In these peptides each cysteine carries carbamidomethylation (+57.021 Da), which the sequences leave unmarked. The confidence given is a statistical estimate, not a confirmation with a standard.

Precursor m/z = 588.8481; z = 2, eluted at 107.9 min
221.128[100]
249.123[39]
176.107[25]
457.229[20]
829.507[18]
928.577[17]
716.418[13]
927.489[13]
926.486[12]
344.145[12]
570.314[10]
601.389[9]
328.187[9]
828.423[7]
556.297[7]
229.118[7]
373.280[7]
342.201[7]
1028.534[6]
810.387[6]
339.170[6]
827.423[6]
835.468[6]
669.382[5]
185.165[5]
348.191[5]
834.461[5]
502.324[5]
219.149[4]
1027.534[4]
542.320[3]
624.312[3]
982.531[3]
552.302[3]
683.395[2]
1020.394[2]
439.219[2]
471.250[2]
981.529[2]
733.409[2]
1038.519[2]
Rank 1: TFVLDVELIK, probability 0.99
Modified residues: none
Molecular formula: C56H93N11O16
Monoisotopic mass: 1175.6802 Da
Precursor mass error: +1.2 ppm
Bond coverage: 6 of 9
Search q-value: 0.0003
From protein: Complement C3 isoform X1 (LOC106564830, A0A1S3L7F1)
Location: 1350-1359
Protein's organism: Salmo salar
Precursor neutral mass: 1175.682 Da
Fragment matches: 373.28: y3, 502.32: y4, 601.39: y5, 716.42: y6, 829.51: y7, 928.58: y8, 249.12: b2, 348.19: b3, 221.13: a2, 229.12: internal LD, 328.19: internal VLD, 342.20: internal VEL, 344.15: internal DVE, 457.23: internal LDVE

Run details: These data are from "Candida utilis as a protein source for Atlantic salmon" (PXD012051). The sample comes from Salmo salar. The proteins were cleaved with trypsin. The data come from Q Exactive.